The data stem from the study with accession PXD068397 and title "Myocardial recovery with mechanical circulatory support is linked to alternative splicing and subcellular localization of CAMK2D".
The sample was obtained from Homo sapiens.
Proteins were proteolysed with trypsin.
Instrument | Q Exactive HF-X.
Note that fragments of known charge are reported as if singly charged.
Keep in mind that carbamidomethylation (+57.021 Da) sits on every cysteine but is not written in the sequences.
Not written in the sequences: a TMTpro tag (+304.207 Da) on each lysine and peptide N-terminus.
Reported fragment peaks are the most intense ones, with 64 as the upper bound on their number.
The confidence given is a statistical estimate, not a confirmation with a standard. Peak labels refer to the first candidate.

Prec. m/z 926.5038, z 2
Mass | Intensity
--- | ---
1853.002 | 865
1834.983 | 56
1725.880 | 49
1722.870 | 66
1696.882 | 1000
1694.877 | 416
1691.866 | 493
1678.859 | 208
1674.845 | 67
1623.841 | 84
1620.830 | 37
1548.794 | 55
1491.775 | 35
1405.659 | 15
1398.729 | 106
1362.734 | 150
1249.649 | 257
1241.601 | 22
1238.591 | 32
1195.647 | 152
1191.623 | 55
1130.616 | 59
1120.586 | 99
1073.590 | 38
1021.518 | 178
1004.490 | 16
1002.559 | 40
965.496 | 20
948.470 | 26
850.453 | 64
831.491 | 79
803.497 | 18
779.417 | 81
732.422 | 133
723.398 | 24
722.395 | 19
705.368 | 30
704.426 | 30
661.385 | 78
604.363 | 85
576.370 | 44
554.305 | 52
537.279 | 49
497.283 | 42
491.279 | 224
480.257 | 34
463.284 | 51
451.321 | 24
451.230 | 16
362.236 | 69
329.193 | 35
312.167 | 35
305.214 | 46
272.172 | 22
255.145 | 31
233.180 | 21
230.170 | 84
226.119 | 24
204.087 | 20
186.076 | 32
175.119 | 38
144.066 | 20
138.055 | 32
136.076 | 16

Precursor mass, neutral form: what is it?
1850.993 Da, found by subtracting 1.00728 from the m/z and multiplying the difference by 2.

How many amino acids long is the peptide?
The peptide has 18 residues.

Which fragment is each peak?
175.119 y1 | 226.119 internal AGP | 255.145 y2-NH3 | 272.172 y2 | 305.214 whole tag | 312.167 y3-NH3 | 329.193 y3 | 362.236 b1 | 451.230 internal PAGPAG | 463.284 a2 | 480.257 y5-NH3 | 491.279 b2 | 497.283 y5 | 537.279 y6-NH3 | 554.305 y6 | 576.370 a3 | 604.363 b3 | 661.385 b4 | 704.426 a5 | 705.368 y8-NH3 | 722.395 y8 | 732.422 b5 | 779.417 y9 | 803.497 a6 | 831.491 b6 | 850.453 y10 | 1002.559 b8 | 1004.490 y12-NH3 | 1021.518 y12 | 1073.590 b9 | 1120.586 y13 | 1130.616 b10 | 1191.623 y14

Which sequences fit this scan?
GEIGAVGNAGPAGPAGPR
Confidence in the match: 99%
Runners-up: -

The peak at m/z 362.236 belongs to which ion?
Peak at m/z 362.236, assigned b1: the first residue (G), charge 1+.

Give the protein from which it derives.
Collagen alpha-2(I) chain (COL1A2, P08123), residues 265 to 282.

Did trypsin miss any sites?
The peptide contains none.